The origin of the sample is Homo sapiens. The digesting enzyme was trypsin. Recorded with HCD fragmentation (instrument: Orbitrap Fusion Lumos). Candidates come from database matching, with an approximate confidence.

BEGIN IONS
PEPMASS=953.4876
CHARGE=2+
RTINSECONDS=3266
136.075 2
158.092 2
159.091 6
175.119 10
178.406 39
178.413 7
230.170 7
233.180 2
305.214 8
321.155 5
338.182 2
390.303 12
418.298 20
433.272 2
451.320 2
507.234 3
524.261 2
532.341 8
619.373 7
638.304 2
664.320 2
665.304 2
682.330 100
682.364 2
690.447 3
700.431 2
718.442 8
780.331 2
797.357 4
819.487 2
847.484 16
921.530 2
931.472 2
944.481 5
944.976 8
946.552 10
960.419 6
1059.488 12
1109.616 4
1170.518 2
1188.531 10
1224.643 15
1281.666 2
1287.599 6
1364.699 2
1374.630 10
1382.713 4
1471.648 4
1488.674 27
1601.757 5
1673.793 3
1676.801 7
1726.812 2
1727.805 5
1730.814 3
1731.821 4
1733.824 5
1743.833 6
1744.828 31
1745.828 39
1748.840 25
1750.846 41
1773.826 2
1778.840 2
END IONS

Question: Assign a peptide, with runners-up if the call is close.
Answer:
- (tmtpro)-INSVEVYDGTWYR [firm, 99%]

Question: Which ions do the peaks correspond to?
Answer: 175.119 = y1, 338.182 = y2, 524.261 = y3, 682.330 = y5, 797.357 = y6, 960.419 = y7, 1059.488 = y8, 1188.531 = y9, 1287.599 = y10, 1374.630 = y11, 1488.674 = y12, 418.298 = b1, 532.341 = b2, 619.373 = b3, 718.442 = b4, 847.484 = b5, 946.552 = b6, 1109.616 = b7, 1224.643 = b8, 1281.666 = b9, 1382.713 = b10, 158.092 = y1-NH3, 321.155 = y2-NH3, 507.234 = y3-NH3, 664.320 = y5-H2O, 665.304 = y5-NH3, 780.331 = y6-NH3, 1170.518 = y9-H2O, 1471.648 = y12-NH3, 700.431 = b4-H2O, 1364.699 = b10-H2O, 390.303 = a1, 690.447 = a4, 819.487 = a5, 944.481 = p-H2O^2, 944.976 = p-NH3^2, 136.075 = imm. Y, 159.091 = imm. W, 305.214 = tag ion

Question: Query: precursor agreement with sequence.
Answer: The theoretical value, m/z 953.4869, yields a relative error of +0.7 ppm.

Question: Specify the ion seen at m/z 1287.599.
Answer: That peak, m/z 1287.599, is y10: the last 10 residues (VEVYDGTWYR), charge 1+.

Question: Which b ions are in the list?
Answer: b1, b2, b3, b4, b5, b6, b7, b8, b9 and b10.

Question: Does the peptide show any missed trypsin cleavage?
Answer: None.